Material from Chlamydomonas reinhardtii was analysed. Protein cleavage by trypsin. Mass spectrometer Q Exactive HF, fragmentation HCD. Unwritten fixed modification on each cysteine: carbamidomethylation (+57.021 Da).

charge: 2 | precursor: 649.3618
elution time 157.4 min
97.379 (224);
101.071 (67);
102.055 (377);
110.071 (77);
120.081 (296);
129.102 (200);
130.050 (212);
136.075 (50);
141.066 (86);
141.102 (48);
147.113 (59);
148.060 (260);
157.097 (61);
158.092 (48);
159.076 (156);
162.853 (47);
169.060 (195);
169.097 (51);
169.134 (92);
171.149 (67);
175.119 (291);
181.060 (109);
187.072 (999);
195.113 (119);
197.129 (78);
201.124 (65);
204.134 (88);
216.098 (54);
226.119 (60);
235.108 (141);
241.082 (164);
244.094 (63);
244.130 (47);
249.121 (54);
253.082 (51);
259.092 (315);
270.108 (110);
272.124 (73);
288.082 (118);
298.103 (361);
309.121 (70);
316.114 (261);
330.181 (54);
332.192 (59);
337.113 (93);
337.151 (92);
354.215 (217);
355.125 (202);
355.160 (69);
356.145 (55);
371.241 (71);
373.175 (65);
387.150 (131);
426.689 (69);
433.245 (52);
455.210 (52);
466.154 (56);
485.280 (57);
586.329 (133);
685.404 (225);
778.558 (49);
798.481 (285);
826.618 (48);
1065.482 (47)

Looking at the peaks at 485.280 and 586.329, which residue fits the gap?
Observed difference: 101.049. Matching residue: threonine (T). Residue mass: 101.048.

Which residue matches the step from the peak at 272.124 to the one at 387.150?
Spacing 115.026 -> aspartate (D), residue mass 115.027.

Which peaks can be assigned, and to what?
129.102 [a2], 157.097 [b2], 158.092 [y1-NH3], 175.119 [y1], 244.130 [a3], 272.124 [b3], 288.082 [internal GDD], 354.215 [y3-NH3], 371.241 [y3], 387.150 [b4], 485.280 [y4], 586.329 [y5], 685.404 [y6], 798.481 [y7]

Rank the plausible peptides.
VGDDILVTNPVR 0.99

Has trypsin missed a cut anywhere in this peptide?
None.

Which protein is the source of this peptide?
Enolase (ENO, P31683), residues 255 to 266 (other genes whose proteins hold it: 1).